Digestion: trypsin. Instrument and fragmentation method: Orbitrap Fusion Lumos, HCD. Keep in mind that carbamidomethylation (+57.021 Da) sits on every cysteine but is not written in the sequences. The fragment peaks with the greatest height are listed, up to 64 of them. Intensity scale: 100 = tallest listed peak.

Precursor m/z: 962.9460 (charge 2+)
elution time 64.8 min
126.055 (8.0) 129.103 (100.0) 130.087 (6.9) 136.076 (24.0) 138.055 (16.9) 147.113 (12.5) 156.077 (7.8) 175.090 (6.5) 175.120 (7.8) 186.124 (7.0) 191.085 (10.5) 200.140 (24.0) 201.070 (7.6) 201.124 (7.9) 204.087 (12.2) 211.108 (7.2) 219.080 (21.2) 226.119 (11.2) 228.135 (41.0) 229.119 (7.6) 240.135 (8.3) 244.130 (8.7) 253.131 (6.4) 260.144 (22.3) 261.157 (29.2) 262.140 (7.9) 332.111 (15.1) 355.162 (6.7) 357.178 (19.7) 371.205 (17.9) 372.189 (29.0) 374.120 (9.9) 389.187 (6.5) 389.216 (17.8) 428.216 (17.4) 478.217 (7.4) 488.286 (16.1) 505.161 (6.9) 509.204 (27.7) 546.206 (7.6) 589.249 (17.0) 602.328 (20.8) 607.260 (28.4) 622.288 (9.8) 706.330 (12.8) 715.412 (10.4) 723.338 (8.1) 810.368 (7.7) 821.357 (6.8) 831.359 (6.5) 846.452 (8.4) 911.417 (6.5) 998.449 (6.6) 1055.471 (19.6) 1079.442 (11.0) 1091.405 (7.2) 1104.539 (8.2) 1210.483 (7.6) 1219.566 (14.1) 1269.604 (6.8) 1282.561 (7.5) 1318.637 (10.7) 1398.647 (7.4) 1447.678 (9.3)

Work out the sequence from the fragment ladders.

Neutral mass 1923.877 Da (precursor m/z 962.9460, 2+).

The y series goes from the C-terminus, and its starting value is water plus a proton (19.018):
y1 147.113: +128.095 = K
y2 261.157: +114.044 = N
y3 389.216: +128.059 = Q
y4 488.286: +99.070 = V
y5 602.328: +114.042 = N
y6 715.412: +113.084 = L/I
y7 846.452: +131.040 = M
y9 1104.539: +258.087 = maybe E + E
y10 1219.566: +115.027 = D
y11 1318.637: +99.071 = V
y12 1447.678: +129.041 = E
Whole peptide (MH+) minus the last y ion: 477.21 = a gap, not read here

b series, read from the N-terminus, beginning at a proton (1.007):
b2 219.080: +218.073 = a gap that fits A + M(+15.99), or M + S (order open)
b4 478.217: +259.137 = a gap that fits K + M (order open)
b5 607.260: +129.043 = E
b6 706.330: +99.070 = V
b7 821.357: +115.027 = D
b9 1079.442: +258.085 = maybe E + E
b10 1210.483: +131.041 = M

Together the steps give [gap 218.073][gap 259.137]EVD[gap 258.085]MLNVQNK, with each open stretch written as its mass. Read L as L or I.

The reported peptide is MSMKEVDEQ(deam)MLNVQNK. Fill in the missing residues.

Gap 218.073 -> MS (218.073)
Gap 259.137 -> MK (259.135)
Gap 258.085 -> EQ(deam) (258.085)
Total: 1923.874 Da calculated, 1923.877 Da from the precursor.

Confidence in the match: confident
Fragment assignments:
m/z 129.10: y1-H2O
m/z 130.09: y1-NH3
m/z 147.11: y1
m/z 191.09: a2
m/z 201.07: b2-H2O
m/z 219.08: b2
m/z 244.13: y2-NH3
m/z 261.16: y2
m/z 332.11: b3-H2O
m/z 371.21: y3-H2O
m/z 372.19: y3-NH3
m/z 374.12: internal DEQ(deam)
m/z 389.19: internal MKE
m/z 389.22: y3
m/z 478.22: b4
m/z 488.29: y4
m/z 505.16: internal DEQ(deam)M
m/z 589.25: b5-H2O
m/z 602.33: y5
m/z 607.26: b5
m/z 706.33: b6
m/z 715.41: y6
m/z 821.36: b7
m/z 846.45: y7
m/z 1079.44: b9
m/z 1104.54: y9
m/z 1210.48: b10
m/z 1219.57: y10
m/z 1318.64: y11
m/z 1447.68: y12